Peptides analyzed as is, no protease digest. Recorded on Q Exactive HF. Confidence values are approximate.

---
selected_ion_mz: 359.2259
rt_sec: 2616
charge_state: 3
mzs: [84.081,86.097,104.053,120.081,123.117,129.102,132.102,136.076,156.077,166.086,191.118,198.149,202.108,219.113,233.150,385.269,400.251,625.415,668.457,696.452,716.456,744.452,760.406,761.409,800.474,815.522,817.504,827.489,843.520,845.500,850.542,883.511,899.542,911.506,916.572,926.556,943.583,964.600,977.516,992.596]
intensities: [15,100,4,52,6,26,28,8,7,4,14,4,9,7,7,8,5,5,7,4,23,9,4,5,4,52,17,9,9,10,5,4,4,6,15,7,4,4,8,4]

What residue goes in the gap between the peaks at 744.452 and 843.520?
Peak-to-peak difference 99.068; matches valine (V), residue mass 99.068.

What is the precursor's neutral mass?
The neutral mass is 1074.656 Da, from (m/z − 1.00728) × 3.

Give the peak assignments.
{"84.081": "imm(K-NH3)", "86.097": "imm(L/I)", "120.081": "imm(F)", "132.102": "y1", "191.118": "a2", "219.113": "b2", "233.150": "y2", "716.456": "a6", "744.452": "b6", "815.522": "a7", "843.520": "b7", "926.556": "b8-H2O"}

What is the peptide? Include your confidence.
{"FAKRQLVTL": "very strong, 98%"}

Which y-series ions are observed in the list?
y1 and y2.

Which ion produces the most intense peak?
m/z 86.097 is identified as imm(L/I), representing the immonium ion of leucine or isoleucine.

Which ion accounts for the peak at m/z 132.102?
m/z 132.102, ion y1, the last residue (L), charge 1+.

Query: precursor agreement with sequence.
The mass error is +0.8 ppm, as the calculated m/z is 359.2256.